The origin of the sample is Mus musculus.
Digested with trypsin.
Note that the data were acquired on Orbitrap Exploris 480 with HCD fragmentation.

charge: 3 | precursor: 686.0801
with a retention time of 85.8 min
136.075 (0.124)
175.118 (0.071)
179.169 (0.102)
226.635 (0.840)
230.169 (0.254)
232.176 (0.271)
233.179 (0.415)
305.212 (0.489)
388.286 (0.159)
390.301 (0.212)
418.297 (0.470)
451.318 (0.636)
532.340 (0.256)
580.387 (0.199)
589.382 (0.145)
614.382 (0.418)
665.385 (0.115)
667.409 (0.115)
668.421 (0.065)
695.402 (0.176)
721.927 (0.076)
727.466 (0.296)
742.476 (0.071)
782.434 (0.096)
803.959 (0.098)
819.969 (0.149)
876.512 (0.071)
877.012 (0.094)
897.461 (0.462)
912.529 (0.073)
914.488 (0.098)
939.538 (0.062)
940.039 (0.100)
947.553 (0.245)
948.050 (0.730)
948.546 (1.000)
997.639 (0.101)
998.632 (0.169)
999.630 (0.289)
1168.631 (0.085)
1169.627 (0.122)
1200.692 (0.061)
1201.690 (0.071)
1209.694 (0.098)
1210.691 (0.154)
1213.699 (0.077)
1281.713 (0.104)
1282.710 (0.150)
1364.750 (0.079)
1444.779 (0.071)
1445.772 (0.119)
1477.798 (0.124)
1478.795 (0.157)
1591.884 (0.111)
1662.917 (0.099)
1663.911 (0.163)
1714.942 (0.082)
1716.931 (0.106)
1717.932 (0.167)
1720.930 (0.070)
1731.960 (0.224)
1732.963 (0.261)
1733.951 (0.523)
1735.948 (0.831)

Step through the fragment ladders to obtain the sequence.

The precursor has m/z 686.0801 and charge 3+, which gives a neutral mass of 2055.218 Da.

Start at 19.018 (water plus a proton) and follow the y series from the C-terminus:
y1 451.318: +432.300 = K(+304.21)
y2 614.382: +163.064 = Y
y3 727.466: +113.084 = L/I
The whole peptide (MH+) lies 1328.76 above the last y ion, matching residues not identified by this step

Reading from the N-terminal end, the b series starts at a proton (1.007):
b1 418.297: +417.290 = L/I with the terminal +304.21
b2 532.340: +114.043 = N
b3 695.402: +163.062 = Y
b4 782.434: +87.032 = S
b5 897.461: +115.027 = D

b 897.461 plus y 727.466 differs from the neutral mass plus two protons by 432.31 = K(+304.21)

The spectrum matches [+304.2071]-INYSDK[+304.2071]LYK[+304.2071], whose calculated mass is 2055.219 Da. Note that the steps do not separate L from I.

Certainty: very strong
Fragment annotation: Y immonium 136.075; whole tag 305.212; a1 390.301; b1 418.297; y1 451.318; b2 532.340; y4^2 580.387; y2 614.382; b6^2 665.385; a3 667.409; b3 695.402; b7^2 721.927; y3 727.466; b4 782.434; y8^2 819.969; b5 897.461